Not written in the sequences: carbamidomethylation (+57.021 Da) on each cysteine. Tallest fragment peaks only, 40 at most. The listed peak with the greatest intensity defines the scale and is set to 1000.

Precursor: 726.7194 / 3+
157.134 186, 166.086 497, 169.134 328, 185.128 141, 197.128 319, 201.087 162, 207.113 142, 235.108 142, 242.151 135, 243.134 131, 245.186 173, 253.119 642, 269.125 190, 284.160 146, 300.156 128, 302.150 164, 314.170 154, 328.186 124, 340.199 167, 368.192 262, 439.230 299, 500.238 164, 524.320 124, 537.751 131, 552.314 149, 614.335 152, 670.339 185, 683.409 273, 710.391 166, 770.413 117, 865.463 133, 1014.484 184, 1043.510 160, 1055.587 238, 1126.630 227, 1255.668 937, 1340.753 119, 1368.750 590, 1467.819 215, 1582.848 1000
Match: LKEAREQTVAELVDFPVSF
Confidence: 99%
Mods: none | Chemical formula: C99H156N24O31 | Theoretical neutral mass: 2177.1368 Da | Precursor mass error: -0.2 ppm | Matched intensity: 65% | Backbone bonds with an ion: 9 of 18 | Source protein: Vitellogenin-5 (vit-5, P06125) | Position in protein: 1572-1590 | Residues whose order the peaks leave open: L1-V9, P16-V17
Fragment assignments:
y(1) 166.086
internal-PV-CO 169.134
internal-PV 197.128
internal-EA 201.087
y(2)-H2O 235.108
internal-EL 243.134
y(2) 253.119
internal-PVS 284.160
internal-VAE 300.156
internal-AEL 314.170
internal-LVD 328.186
b(6)-NH3 710.391
b(15)(2+) 865.463
b(9) 1055.587
b(10) 1126.630
b(11) 1255.668
a(12) 1340.753
b(12) 1368.750
b(13) 1467.819
b(14) 1582.848

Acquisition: Material from Caenorhabditis elegans was analysed. Conditions of this sample: strain: syp-4::ha(ie29); gfp::cosa-1(meIs8); genotype: HA-tagged SYP-4, GFP-tagged COSA-1; material: meiotic nuclei from germline; time: young adult (48 hours after L1); medium: peptone-enriched nematode growth medium with E. coli OP50; treatment: bait: anti-HA antibody (SYP-4::HA); extract: anti-HA immunoprecipitation, in-gel digestion. The proteins had been digested by chymotrypsin.